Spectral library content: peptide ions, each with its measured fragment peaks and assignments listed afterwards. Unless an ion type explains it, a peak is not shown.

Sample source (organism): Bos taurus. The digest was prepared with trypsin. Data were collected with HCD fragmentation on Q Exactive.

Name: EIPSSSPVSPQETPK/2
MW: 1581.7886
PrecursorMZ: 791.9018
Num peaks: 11
215.138 180 a2
243.134 117 b2
244.165 179 y2
491.765 122 y9++
670.838 999 y13++
699.367 157 y6
786.394 207 y7
982.520 679 y9
1069.557 160 y10
1243.619 122 y12
1340.679 168 y13
Est. probability: 0.99

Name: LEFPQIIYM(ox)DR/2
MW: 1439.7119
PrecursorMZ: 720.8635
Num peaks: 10
175.119 323 y1
215.139 555 a2
243.134 969 b2
526.266 999 y8++
599.798 252 y9++
713.324 407 y5
826.415 502 y6
954.467 227 y7
987.522 370 b8-NH3
1051.532 734 y8
Est. probability: 0.99

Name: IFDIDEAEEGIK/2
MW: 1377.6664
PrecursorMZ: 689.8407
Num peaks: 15
147.113 275 y1
201.124 345 int. DI-CO
229.118 433 int. DI
233.165 957 a2
235.108 96 int. FD-CO
261.160 243 b2
263.104 101 int. FD
317.218 105 y3
376.186 542 b3
446.263 107 y4
646.335 180 y6
775.388 197 y7
890.415 652 y8
1003.495 343 y9
1118.523 999 y10
Est. probability: 0.99